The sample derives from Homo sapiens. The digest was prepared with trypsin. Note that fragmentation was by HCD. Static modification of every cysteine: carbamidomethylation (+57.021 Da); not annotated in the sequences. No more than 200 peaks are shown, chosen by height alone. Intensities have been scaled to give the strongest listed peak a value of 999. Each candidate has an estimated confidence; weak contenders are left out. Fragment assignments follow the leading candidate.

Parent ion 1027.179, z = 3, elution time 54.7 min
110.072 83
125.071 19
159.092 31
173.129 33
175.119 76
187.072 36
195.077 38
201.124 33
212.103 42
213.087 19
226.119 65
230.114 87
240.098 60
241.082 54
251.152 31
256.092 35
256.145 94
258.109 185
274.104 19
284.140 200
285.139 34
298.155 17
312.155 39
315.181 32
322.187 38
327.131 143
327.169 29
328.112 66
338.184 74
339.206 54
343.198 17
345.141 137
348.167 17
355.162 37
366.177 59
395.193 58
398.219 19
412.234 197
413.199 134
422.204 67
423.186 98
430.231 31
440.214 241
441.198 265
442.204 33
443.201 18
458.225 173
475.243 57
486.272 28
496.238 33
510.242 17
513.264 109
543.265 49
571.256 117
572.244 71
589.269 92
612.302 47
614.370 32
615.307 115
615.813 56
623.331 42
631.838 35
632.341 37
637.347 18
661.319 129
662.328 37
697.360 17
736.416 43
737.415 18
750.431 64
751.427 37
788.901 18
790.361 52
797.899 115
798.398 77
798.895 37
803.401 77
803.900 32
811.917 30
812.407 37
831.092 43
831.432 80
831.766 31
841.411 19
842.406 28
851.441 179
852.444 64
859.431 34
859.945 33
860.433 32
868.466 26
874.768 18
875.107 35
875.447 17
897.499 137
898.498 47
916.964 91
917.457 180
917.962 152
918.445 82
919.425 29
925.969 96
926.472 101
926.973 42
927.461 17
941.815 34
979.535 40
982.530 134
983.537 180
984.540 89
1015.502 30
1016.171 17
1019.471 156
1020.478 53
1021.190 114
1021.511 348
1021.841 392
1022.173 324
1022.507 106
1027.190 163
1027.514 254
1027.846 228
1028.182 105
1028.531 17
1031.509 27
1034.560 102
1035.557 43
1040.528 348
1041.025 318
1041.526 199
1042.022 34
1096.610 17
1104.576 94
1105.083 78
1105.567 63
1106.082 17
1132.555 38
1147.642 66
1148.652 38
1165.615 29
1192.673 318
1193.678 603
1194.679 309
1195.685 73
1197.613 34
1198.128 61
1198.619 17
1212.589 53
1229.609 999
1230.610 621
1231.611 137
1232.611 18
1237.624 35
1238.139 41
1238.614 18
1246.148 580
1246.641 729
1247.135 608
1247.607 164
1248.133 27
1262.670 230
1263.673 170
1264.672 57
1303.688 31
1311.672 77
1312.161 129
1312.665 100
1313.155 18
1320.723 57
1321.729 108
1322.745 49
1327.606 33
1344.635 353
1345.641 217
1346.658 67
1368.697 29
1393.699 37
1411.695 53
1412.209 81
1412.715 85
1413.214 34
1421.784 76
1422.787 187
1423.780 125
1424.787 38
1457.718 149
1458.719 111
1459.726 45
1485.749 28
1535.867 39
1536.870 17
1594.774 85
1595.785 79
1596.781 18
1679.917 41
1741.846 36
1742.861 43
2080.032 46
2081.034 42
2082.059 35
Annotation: 1229.609 = y9; 1246.641 = y19(2+)+i; 1230.610 = y9+i; 1247.135 = y19(2+)+2i; 1246.148 = y19(2+); 1021.841 = precursor-17(3+)+i; 1344.635 = y10; 1021.511 = precursor-17(3+); 1040.528 = y16(2+); 1022.173 = precursor-17(3+)+2i; 1041.025 = y16(2+)+i; 441.198 = b4-17; 440.214 = b4-18; 1345.641 = y10+i; 284.140 = PW internal; 1041.526 = y16(2+)+2i; 412.234 = PWK internal; 258.109 = b2; 917.457 = b15-17(2+); 458.225 = b4; 1019.471 = y7; 917.962 = b15-17(2+)+i; 1457.718 = y11; 327.131 = b3-18; 1231.611 = y9+2i; 345.141 = b3; 661.319 = y4; 571.256 = b5-18; 615.307 = y9(2+); 797.899 = y12(2+); 1458.719 = y11+i; 1022.507 = precursor-17(3+)+3i; 926.472 = b15(2+)+i; 925.969 = b15(2+); 256.145 = PW-28 internal; 1104.576 = y17(2+); 589.269 = b5; 916.964 = b15-18(2+); 230.114 = a2; 1594.774 = y12; 110.072 = imm H; 1595.785 = y12+i; 1105.083 = y17(2+)+i; 798.398 = y12(2+)+i; 1311.672 = y20(2+); 803.401 = b13-17(2+); 175.119 = y1; 338.184 = y2; 572.244 = b5-17; 328.112 = b3-17; 226.119 = PQ internal; 750.431 = PWKPQL internal; 240.098 = b2-18; 366.177 = HLD internal; 475.243 = y3; 615.813 = y9(2+)+i; 241.082 = b2-17; 339.206 = PQL internal; 1212.589 = y9-17; 1020.478 = y7+i; 790.361 = y5; 2080.032 = y16; 1459.726 = y11+2i; 736.416 = PQLFHL internal; 1742.861 = y13+i; 926.973 = b15(2+)+2i; 2081.034 = y16+i; 623.331 = PQLFH internal; 1132.555 = y8; 798.895 = y12(2+)+2i; 662.328 = y4+i; 1741.846 = y13; 1237.624 = y19-17(2+); 1042.022 = y16(2+)+3i; 1197.613 = y18(2+); 442.204 = b4-17+i; 173.129 = SL-28 internal; 201.124 = SL internal; 859.945 = b14-17(2+); 1327.606 = y10-17; 315.181 = WK internal; 803.900 = b13-17(2+)+i; 159.092 = imm W; 251.152 = HL internal; 430.231 = a4; 811.917 = b13(2+); 1485.749 = b12; 486.272 = PQLF internal; 1031.509 = y16-18(2+); 398.219 = LFH internal; 213.087 = DP internal; 637.347 = PWKPQ internal; 1232.611 = y9+3i; 737.415 = PQLFHL internal+i; 1596.781 = y12+2i; 343.198 = ITQ internal; 510.242 = y7(2+)
Best match: QESLMPWKPQLFHLDPITQEWHYR [confident]
Calculated monoisotopic mass: 3078.5174 Da; Backbone bonds with an ion: 19 of 23; Protein: Oxysterol-binding protein-related protein 5 (OSBPL5, Q9H0X9); Protein positions: 685-708; Neutral mass: 3078.515 Da; Residues the ladder does not order: Q1-E2, P9-L11, T18-Q19